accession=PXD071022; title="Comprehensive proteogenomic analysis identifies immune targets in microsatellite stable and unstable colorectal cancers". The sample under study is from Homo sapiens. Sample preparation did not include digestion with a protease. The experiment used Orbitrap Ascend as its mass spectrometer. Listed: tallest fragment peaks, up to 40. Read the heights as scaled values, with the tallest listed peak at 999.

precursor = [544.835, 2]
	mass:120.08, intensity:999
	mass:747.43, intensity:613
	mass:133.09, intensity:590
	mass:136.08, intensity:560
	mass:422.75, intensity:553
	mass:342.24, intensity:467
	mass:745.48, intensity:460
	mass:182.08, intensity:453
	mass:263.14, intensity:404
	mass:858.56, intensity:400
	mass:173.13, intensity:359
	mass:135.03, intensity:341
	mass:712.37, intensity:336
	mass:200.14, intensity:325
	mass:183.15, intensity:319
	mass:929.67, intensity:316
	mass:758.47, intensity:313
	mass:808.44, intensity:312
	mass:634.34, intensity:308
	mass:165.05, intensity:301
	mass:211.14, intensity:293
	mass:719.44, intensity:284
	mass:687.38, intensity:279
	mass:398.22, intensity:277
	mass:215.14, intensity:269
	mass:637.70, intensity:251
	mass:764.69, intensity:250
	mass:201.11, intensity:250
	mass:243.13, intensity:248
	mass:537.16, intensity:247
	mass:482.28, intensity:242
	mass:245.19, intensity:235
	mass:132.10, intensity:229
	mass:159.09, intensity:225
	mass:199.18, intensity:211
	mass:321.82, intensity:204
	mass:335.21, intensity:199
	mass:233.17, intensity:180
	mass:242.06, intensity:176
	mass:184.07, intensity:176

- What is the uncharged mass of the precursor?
  Result 1087.655 Da; calc: (m/z − 1.00728) × 2.

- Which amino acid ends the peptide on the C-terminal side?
  Leucine or isoleucine [L/I].

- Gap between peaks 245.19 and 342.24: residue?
  The spacing of 97.05 matches proline (P), whose residue mass is 97.05.

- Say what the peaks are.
  132.10 y1 | 245.19 y2 | 342.24 y3 | 398.22 b3 | 634.34 b5 | 747.43 b6 | 422.75 b7 2+ | 233.17 a2 | 120.08 F immonium

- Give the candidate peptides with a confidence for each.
  FLHVHIPLI (firm, 98%)